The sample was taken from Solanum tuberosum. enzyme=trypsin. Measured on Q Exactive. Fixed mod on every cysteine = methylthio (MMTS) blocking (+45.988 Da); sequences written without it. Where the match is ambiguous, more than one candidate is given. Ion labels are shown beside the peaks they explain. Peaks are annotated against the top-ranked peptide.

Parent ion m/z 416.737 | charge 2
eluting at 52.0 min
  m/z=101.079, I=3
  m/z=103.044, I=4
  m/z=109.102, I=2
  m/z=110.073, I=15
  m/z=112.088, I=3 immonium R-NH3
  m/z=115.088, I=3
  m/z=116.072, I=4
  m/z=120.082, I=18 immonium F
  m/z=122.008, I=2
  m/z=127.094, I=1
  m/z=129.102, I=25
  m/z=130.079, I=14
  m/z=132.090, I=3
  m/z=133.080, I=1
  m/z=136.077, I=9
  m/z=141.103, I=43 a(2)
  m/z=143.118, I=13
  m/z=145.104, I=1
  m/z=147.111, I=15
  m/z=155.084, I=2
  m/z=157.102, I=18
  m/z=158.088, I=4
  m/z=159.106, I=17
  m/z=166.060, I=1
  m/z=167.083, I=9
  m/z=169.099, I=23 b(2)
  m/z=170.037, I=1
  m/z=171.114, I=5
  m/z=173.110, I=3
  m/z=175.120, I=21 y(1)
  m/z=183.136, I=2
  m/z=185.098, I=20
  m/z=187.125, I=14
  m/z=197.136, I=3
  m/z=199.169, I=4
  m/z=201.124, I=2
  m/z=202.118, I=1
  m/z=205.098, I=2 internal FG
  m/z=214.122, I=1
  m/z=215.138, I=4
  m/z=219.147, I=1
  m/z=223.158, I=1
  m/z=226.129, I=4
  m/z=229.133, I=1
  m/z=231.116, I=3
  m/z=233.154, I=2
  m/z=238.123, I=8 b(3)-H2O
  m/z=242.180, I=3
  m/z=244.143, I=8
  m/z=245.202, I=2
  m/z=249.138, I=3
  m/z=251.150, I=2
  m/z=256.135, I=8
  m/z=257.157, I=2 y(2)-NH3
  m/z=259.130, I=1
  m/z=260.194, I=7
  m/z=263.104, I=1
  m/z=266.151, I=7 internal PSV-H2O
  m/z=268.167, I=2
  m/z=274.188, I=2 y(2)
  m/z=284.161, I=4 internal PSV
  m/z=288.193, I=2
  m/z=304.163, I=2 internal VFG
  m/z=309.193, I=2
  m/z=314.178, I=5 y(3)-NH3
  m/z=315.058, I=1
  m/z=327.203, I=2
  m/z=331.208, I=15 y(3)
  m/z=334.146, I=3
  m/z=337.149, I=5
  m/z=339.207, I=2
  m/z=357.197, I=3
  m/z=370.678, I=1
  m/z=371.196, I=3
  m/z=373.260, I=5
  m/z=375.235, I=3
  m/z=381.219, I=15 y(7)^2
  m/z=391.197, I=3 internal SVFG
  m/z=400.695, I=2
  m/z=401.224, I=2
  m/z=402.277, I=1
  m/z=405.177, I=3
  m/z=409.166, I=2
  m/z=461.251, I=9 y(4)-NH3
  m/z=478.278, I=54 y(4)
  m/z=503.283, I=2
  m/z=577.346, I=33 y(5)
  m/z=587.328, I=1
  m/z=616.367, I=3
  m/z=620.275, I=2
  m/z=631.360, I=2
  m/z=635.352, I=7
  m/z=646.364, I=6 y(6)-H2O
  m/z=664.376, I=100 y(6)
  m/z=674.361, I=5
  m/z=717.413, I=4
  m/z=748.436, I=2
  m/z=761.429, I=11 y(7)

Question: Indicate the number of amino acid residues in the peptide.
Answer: A total of 8 residues.

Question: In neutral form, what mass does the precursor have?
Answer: 831.459 Da, calculated as (m/z − 1.00728) × 2.

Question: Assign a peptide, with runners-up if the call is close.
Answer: APSVFGVR
Match probability: 0.99
Also possible: none